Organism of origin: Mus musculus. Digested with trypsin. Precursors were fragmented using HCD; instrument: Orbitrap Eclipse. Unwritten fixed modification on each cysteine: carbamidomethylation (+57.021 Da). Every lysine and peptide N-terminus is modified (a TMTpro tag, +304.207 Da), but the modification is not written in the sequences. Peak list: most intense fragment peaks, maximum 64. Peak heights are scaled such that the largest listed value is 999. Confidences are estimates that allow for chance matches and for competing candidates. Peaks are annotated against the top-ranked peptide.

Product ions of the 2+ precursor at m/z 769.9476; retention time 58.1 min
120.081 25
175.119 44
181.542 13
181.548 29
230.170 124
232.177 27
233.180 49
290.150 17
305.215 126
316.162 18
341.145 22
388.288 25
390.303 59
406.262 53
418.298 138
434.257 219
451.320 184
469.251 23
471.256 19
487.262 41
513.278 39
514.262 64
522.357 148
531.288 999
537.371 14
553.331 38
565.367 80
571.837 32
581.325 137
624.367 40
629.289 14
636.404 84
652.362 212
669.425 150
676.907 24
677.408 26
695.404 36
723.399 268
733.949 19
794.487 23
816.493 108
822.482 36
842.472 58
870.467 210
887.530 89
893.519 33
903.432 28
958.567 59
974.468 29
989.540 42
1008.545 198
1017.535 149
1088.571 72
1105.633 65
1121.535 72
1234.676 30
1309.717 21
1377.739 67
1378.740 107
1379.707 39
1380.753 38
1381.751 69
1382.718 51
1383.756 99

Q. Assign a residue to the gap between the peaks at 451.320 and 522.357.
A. The gap comes to 71.037. The residue that fits is alanine (A), residue mass 71.037.

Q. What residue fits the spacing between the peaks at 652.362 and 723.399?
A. Delta = 71.037; match: alanine (A) (residue mass 71.037).

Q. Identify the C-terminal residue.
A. Residue: lysine (K).

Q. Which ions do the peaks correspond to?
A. y(1) +K (451.320), y(2) +A (522.357), y(3) +F (669.425), y(4) +F (816.493), y(5) +A (887.530), y(6) +A (958.567), y(7) +F (1105.633), b(1) +E (434.257), b(2) +F (581.325), b(3) +A (652.362), b(4) +A (723.399), b(5) +F (870.467), b(6) +F (1017.535), b(7) +A (1088.571), a(1) (406.262), a(3) (624.367), a(4) (695.404), a(5) (842.472), a(6) (989.540), int. FAA (290.150), F immonium (120.081), intact tag (305.215)

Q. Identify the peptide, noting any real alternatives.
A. EFAAFFAK - 99%

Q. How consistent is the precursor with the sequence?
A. The m/z calculates to 769.9468, so the error is +1.1 ppm.

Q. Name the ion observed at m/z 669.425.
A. Peak m/z 669.425 -> y(3): the last 3 residues (FAK), charge 1+.

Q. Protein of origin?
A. Exocyst complex component 4 (Exoc4, O35382), residues 425 to 432.

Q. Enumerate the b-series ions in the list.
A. b1, b2, b3, b4, b5, b6 and b7.